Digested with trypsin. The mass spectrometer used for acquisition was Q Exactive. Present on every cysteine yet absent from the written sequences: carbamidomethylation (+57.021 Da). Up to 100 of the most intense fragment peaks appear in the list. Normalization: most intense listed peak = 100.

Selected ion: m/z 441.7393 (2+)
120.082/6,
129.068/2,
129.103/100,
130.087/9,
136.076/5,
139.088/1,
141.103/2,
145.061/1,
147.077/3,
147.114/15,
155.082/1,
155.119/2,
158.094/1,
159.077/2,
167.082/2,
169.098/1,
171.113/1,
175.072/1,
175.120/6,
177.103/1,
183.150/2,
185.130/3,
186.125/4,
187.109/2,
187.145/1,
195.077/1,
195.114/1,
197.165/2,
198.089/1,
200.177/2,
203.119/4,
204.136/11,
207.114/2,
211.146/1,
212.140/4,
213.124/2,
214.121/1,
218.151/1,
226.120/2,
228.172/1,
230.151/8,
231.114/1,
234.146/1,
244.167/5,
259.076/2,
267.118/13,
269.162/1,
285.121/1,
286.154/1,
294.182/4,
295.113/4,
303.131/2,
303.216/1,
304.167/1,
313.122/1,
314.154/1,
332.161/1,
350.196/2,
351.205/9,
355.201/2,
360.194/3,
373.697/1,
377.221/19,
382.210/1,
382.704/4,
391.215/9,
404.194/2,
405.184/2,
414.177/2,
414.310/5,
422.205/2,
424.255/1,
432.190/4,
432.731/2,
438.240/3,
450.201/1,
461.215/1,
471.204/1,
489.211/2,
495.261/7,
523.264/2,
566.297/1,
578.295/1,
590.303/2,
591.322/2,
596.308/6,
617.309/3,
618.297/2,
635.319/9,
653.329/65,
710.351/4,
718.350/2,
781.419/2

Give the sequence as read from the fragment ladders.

A precursor at m/z 441.7393 with charge 2+ means a neutral mass of 881.464 Da.

The y series is read from the C-terminus and starts from water plus a proton (19.018):
y1 147.114: +128.096 = K
y2 204.136: +57.022 = G
y3 351.205: +147.069 = F
y4 438.240: +87.035 = S
y5 495.261: +57.021 = G
y6 596.308: +101.047 = T
y7 653.329: +57.021 = G
y8 781.419: +128.090 = K
What is left from the last y ion to MH+: 101.05 = T

Result: TKGTGSFGK, 881.461 Da (calculated).

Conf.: very strong, 99%
What each peak is:
147.114	y1
204.136	y2
351.205	y3
438.240	y4
495.261	y5
596.308	y6
653.329	y7
781.419	y8
391.215	y8(2+)
230.151	b2
129.103	y1-H2O
130.087	y1-NH3
186.125	y2-H2O
187.109	y2-NH3
578.295	y6-H2O
635.319	y7-H2O
382.210	y8-H2O(2+)
382.704	y8-NH3(2+)
212.140	b2-H2O
213.124	b2-NH3
269.162	b3-H2O
214.121	b5-H2O(2+)
718.350	b8-H2O
432.731	precursor-H2O(2+)
303.131	internal GTGS
120.082	immonium F